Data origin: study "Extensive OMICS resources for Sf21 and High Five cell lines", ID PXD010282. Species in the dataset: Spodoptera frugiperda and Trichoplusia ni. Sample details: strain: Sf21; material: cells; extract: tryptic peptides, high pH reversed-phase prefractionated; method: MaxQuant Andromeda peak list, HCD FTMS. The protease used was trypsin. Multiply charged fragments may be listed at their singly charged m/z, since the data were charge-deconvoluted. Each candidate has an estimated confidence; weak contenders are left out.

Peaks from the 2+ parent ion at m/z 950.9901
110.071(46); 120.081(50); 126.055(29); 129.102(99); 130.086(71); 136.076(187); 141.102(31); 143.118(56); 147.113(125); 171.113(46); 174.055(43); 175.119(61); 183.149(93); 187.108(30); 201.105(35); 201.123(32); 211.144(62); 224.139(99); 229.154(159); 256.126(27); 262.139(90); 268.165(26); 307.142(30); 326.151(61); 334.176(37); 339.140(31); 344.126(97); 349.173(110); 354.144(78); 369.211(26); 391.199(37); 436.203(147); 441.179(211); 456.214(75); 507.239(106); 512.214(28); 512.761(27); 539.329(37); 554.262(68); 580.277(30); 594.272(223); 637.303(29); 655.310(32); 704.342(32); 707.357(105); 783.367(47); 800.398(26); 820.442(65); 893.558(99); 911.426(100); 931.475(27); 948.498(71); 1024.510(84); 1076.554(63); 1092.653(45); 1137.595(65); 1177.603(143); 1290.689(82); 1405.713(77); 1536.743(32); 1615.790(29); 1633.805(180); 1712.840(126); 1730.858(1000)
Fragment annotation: 129.102 y1-H2O, 130.086 y1-NH3, 143.118 a2, 147.113 y1, 171.113 b2, 201.123 internal LS, 262.139 y2, 268.165 b3, 326.151 internal PPM, 344.126 internal PMD, 349.173 y3, 436.203 y4, 441.179 internal PPMD, 507.239 y5, 554.262 internal PPMDL, 594.272 y6, 655.310 internal PPMDLT, 707.357 y7, 820.442 y8, 931.475 y9-NH3, 948.498 y9, 1076.554 y10, 1177.603 y11, 1290.689 y12, 1405.713 y13, 1536.743 y14, 1615.790 y15-H2O, 1633.805 y15, 1712.840 y16-H2O, 1730.858 y16
Suggested sequence: VAPPMDLTQQLLSASSDK
ID confidence: 0.99
Also possible: -
Modified residues: none
Formula: C81H137N21O29S
Calculated monoisotopic mass: 1899.9612 Da
Error: +2.3 ppm
Intensity explained: 65%
From protein: NADH dehydrogenase [ubiquinone] 1 alpha subcomplex subunit 7 (LOC118274545, A0A2H1V8C9)
Residues: 69-86
Specificity: one end was not made by the enzyme